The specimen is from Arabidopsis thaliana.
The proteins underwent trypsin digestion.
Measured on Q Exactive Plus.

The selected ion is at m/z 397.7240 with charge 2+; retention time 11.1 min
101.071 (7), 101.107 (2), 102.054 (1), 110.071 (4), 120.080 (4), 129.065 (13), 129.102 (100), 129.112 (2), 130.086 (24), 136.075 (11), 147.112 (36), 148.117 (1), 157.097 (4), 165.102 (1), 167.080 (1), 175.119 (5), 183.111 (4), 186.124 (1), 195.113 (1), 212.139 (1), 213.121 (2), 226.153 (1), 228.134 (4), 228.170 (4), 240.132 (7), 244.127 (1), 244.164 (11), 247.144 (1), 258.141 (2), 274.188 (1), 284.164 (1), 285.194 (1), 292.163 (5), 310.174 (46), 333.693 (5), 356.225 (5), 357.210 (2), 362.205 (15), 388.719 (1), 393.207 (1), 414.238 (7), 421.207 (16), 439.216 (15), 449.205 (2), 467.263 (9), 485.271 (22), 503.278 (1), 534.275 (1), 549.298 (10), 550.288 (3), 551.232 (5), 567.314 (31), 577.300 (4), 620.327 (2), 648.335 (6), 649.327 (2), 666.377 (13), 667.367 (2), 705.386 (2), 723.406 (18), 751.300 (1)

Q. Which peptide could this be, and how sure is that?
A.
  AGVKEYK, almost certain, 99%

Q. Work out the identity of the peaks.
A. 101.071 (a2); 101.107 (Imm-K); 102.054 (Imm-E); 129.065 (b2); 129.102 (y1-H2O); 130.086 (y1-NH3); 136.075 (Imm-Y); 147.112 (y1); 148.117 (y1 iso1); 157.097 (internal GV); 228.134 (b3); 228.170 (internal VK); 284.164 (y4++); 285.194 (internal GVK); 292.163 (y2-H2O); 310.174 (y2); 333.693 (y5++); 356.225 (b4); 357.210 (internal VKE); 362.205 (y6++); 388.719 (prec-H2O++); 421.207 (y3-H2O); 439.216 (y3); 467.263 (b5-H2O); 485.271 (b5); 549.298 (y4-H2O); 550.288 (y4-NH3); 567.314 (y4); 648.335 (b6); 666.377 (y5); 705.386 (y6-H2O); 723.406 (y6)